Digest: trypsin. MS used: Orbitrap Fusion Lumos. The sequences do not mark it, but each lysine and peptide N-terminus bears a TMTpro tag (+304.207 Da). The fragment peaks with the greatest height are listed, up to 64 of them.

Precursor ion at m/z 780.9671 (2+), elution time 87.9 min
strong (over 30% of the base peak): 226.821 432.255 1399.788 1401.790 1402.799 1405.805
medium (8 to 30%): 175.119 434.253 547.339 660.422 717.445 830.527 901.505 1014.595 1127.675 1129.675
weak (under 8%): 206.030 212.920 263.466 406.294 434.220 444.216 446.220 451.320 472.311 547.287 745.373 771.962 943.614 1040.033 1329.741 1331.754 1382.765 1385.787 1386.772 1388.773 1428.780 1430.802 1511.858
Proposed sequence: ELIGLLADSGIR
Certainty: firm, 99%
Chemical formula: C63[13C]7H122N16[15N]2O21
Calculated monoisotopic mass: 1559.9207 Da
Bond coverage: 9 of 11
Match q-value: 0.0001
Precursor neutral mass: 1559.920 Da
Annotation:
175.119  y_1
432.255  y_4
434.253  b_1
547.287  y_5
547.339  b_2
660.422  b_3
717.445  b_4
771.962  precursor-H2O²⁺
830.527  b_5
901.505  y_9
943.614  b_6
1014.595  y_10
1127.675  y_11
1129.675  b_8